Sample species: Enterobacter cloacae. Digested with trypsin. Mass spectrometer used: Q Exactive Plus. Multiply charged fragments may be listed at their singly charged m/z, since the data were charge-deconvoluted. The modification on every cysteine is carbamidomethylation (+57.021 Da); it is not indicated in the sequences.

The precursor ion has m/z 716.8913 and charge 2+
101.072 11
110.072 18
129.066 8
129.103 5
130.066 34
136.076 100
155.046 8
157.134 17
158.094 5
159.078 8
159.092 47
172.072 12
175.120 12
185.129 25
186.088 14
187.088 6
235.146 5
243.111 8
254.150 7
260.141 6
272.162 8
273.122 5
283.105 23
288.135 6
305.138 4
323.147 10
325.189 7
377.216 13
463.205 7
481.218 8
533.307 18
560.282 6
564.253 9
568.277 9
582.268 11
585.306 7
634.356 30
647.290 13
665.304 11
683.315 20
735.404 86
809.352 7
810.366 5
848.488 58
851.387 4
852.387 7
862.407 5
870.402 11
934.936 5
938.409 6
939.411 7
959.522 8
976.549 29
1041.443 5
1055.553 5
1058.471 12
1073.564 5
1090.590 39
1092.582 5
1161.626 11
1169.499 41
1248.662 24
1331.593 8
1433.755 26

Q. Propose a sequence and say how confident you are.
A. IASANQLTTGVTTR (prob. 99%)

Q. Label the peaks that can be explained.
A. 101.07 -> imm. Q | 157.13 -> a(2) | 158.09 -> y(1)-NH3 | 159.08 -> AS internal | 175.12 -> y(1) | 185.13 -> b(2) | 186.09 -> AN internal | 243.11 -> NQ internal | 254.15 -> b(3)-H2O | 272.16 -> b(3) | 273.12 -> SAN internal | 325.19 -> b(4)-H2O | 377.22 -> y(3) | 533.31 -> y(5) | 568.28 -> b(6)-NH3 | 585.31 -> b(6) | 634.36 -> y(6) | 735.40 -> y(7) | 848.49 -> y(8) | 959.52 -> y(9)-NH3 | 976.55 -> y(9) | 1073.56 -> y(10)-NH3 | 1090.59 -> y(10) | 1161.63 -> y(11) | 1248.66 -> y(12)

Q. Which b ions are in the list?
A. b2, b3 and b6.

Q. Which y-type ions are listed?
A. y1, y3, y5, y6, y7, y8, y9, y10, y11 and y12.